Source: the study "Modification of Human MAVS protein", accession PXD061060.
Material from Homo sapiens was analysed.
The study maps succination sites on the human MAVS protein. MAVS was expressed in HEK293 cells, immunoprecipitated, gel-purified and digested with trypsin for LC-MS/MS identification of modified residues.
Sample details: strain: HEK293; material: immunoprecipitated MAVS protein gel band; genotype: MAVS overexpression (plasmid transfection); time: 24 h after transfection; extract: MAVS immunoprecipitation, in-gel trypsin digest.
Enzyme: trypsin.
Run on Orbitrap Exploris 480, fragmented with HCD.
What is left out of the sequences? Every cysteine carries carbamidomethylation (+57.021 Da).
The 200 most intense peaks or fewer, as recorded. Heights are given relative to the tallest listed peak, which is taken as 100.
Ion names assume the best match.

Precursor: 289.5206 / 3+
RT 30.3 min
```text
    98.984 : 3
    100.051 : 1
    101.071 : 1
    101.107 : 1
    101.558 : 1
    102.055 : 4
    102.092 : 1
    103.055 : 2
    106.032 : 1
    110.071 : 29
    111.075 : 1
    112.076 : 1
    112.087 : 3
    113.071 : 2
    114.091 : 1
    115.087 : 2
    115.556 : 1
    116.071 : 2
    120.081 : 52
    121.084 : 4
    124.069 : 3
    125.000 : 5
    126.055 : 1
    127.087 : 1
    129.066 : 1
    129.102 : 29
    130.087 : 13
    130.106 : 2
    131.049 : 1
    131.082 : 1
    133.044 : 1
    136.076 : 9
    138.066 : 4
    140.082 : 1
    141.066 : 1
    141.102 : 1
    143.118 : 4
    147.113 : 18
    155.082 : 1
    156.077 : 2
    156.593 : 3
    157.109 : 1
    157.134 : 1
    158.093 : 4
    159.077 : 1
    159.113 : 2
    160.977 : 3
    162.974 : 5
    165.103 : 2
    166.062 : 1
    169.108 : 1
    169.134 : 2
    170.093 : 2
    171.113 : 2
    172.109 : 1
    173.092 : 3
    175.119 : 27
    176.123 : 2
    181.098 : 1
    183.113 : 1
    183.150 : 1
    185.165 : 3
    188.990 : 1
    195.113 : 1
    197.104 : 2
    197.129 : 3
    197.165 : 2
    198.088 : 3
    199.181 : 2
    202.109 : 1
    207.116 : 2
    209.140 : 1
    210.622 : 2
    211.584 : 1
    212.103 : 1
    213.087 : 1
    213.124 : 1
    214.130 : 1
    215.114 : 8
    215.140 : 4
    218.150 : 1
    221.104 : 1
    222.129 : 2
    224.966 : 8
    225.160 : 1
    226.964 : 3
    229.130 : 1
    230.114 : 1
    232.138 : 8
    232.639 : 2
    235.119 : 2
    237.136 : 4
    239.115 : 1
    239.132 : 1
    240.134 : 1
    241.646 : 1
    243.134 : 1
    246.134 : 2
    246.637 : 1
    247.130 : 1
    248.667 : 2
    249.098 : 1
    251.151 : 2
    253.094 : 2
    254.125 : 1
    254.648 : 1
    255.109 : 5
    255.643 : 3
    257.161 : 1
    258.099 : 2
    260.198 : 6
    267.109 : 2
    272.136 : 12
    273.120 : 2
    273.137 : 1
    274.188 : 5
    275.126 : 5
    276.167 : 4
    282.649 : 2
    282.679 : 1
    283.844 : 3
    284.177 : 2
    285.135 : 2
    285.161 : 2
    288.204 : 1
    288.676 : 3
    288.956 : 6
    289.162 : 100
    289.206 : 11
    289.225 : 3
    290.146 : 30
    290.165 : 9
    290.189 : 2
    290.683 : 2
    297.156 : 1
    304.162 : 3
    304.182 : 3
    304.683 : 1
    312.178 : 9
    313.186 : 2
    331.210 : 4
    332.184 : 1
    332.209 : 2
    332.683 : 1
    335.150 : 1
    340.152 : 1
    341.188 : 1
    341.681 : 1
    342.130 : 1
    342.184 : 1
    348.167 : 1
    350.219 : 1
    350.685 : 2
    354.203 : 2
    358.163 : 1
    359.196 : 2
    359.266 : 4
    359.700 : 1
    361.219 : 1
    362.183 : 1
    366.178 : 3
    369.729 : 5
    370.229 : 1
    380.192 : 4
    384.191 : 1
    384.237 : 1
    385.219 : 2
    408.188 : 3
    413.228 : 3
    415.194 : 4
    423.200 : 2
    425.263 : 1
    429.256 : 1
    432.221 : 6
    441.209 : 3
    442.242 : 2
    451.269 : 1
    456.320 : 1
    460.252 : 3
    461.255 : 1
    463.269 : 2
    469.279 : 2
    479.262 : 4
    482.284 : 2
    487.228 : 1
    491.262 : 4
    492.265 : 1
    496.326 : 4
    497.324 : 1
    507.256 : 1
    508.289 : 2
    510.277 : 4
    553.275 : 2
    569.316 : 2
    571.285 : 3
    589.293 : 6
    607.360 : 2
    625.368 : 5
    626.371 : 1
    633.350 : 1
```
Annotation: 101.107 a1 | 102.055 Imm-E | 110.071 Imm-H | 111.075 Imm-H M+1 | 129.102 y1-H2O | 130.087 y1-NH3 | 130.106 y1-H2O M+1 | 147.113 y1 | 225.160 b2-NH3 | 246.134 b4-NH3^2+ | 246.637 b4-NH3^2+ M+1 | 248.667 y4^2+ | 254.648 b4^2+ | 260.198 y2 | 283.844 p-NH3^3+ | 284.177 p-NH3^3+ M+1 | 304.182 b5^2+ | 304.683 b5^2+ M+1 | 313.186 y5^2+ | 348.167 int. EHV-H2O | 350.219 int. HVI | 354.203 b3-NH3 | 359.266 y3 | 361.219 y6-NH3^2+ | 362.183 int. LEH-H2O | 366.178 int. EHV | 369.729 y6^2+ | 370.229 y6^2+ M+1 | 380.192 int. LEH | 479.262 int. LEHV | 491.262 b4-NH3 | 492.265 b4-NH3 M+1 | 496.326 y4 | 508.289 b4 | 607.360 b5 | 625.368 y5 | 626.371 y5 M+1
Candidate sequences:
1. KLEHVIK (very strong)
Theoretical neutral mass: 865.5385 Da
Error: +1.6 ppm
Share of listed intensity explained: 22%
Backbone bonds with an ion: 6 of 6
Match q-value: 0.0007